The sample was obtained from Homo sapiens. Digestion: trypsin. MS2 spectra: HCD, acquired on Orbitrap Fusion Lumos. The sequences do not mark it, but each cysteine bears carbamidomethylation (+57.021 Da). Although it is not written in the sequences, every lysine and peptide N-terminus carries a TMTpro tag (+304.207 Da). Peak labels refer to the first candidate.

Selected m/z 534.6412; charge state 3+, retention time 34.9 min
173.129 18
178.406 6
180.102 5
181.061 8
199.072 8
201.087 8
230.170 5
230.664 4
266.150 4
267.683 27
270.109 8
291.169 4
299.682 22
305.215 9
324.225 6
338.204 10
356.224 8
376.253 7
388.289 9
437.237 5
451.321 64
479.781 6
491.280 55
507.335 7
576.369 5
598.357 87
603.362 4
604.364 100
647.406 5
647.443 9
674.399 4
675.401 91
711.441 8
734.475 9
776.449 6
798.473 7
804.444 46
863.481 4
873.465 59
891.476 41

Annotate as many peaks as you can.
451.321 (y1 +K); 598.357 (y2 +M[Oxidation]); 299.682 (y2++); 711.441 (y3 +L); 356.224 (y3++); 798.473 (y4 +S); 675.401 (b3 +QEL); 804.444 (b4 +E); 891.476 (b5 +S); 267.683 (y2-CH4SO++); 291.169 (y2-NH3++); 647.443 (y3-CH4SO); 324.225 (y3-CH4SO++); 734.475 (y4-CH4SO); 873.465 (b5-H2O); 647.406 (a3); 776.449 (a4); 863.481 (a5); 305.215 (whole tag)

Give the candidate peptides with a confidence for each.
{"QELESLM[Oxidation]K": "99%"}

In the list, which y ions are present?
y1, y2, y3 and y4.

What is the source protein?
Leucine zipper putative tumor suppressor 1 (LZTS1, Q9Y250), residues 347 to 354.

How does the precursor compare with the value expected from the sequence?
Referenced to the computed m/z of 534.6403, the error is +1.6 ppm.

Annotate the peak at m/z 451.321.
m/z 451.321 = y1; the last residue (K), charge 1+.